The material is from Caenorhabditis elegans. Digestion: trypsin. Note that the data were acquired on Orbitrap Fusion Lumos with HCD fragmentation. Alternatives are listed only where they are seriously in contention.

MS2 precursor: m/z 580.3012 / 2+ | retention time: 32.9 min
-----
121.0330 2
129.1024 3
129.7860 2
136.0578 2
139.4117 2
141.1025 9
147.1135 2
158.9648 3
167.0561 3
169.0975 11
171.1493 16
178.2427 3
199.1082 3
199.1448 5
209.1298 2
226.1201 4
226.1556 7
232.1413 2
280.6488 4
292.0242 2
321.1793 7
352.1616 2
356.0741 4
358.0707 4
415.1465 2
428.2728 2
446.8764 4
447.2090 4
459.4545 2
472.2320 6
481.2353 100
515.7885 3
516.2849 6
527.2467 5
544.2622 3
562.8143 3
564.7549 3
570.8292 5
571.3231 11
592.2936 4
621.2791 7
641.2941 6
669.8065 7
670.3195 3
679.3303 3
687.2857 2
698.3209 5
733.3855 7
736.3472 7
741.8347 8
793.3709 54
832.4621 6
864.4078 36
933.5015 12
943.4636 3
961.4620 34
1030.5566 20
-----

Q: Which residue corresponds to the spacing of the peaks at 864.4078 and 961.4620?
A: The gap comes to 97.0542. The residue that fits is proline (P), residue mass 97.0528.

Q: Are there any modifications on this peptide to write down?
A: Nope.

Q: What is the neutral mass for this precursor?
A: Neutral mass: 1158.588 Da; formula: (m/z − 1.00728) × 2.

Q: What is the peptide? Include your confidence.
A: {"VVPAGGSGVDSSK": 0.99}

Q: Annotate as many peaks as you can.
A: y1 (147.1135); y3 (321.1793); y6 (592.2936); y7 (679.3303); y8 (736.3472); y9 (793.3709); y10 (864.4078); y11 (961.4620); y11²⁺ (481.2353); b2 (199.1448); y1-H2O (129.1024); y11-H2O²⁺ (472.2320); a2 (171.1493); PA-CO internal (141.1025); PA internal (169.0975); PAG internal (226.1201)

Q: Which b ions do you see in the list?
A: b2.